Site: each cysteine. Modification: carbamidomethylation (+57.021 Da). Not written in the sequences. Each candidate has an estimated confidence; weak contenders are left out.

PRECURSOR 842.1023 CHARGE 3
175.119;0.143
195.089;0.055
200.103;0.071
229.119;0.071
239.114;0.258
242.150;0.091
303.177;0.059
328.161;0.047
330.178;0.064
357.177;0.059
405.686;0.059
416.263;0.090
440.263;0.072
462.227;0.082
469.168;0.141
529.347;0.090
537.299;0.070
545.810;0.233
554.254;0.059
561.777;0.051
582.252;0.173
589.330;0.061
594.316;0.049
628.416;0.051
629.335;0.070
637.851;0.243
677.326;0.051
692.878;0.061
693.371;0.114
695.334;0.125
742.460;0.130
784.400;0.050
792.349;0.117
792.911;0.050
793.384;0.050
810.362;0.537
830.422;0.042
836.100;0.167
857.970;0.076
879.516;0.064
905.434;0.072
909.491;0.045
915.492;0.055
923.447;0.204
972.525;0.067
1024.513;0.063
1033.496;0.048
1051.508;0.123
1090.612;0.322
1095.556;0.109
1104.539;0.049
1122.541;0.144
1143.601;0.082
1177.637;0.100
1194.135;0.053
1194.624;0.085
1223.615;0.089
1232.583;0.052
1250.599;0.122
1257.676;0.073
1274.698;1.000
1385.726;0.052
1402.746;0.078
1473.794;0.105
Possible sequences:
#1 HTDDILDIQAQPSPNHNVIIQR | secure, 99%
Mods: none
Share of listed intensity explained: 90%
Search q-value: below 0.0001
Protein's organism: Frankia alni
Neutral mass: 2523.285 Da
Order not shown by the fragments: P14-N15
Ion assignments: y1 (175.119), QA internal (200.103), DI internal (229.119), b2 (239.114), IQ internal (242.150), y2 (303.177), QAQ internal (328.161), DIQ internal (357.177), b7²⁺ (405.686), y3 (416.263), y7²⁺ (440.263), b8²⁺ (462.227), b4 (469.168), y4 (529.347), y9-NH3²⁺ (537.299), y9²⁺ (545.810), a5 (554.254), b10²⁺ (561.777), b5 (582.252), y10²⁺ (589.330), y5 (628.416), y11-NH3²⁺ (629.335), y11²⁺ (637.851), b6-H2O (677.326), y12-H2O²⁺ (692.878), y12-NH3²⁺ (693.371), b6 (695.334), y6 (742.460), b7-H2O (792.349), y14-NH3²⁺ (792.911), b7 (810.362), p-H2O³⁺ (836.100), y15²⁺ (857.970), y7 (879.516), b8-H2O (905.434), y16²⁺ (915.492), b8 (923.447), b9-H2O (1033.496), b9 (1051.508), y9 (1090.612), b10-H2O (1104.539), b10 (1122.541), y20²⁺ (1143.601), y10 (1177.637), y21²⁺ (1194.135), b11-H2O (1232.583), b11 (1250.599), y11-NH3 (1257.676), y11 (1274.698), y12-NH3 (1385.726), y12 (1402.746), y13 (1473.794)

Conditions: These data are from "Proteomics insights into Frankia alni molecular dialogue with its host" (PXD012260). The sample is from Frankia alni ACN14a. Conditions of this sample: strain: ACN14a. Enzymatic digestion was performed using trypsin. Acquired on Q Exactive.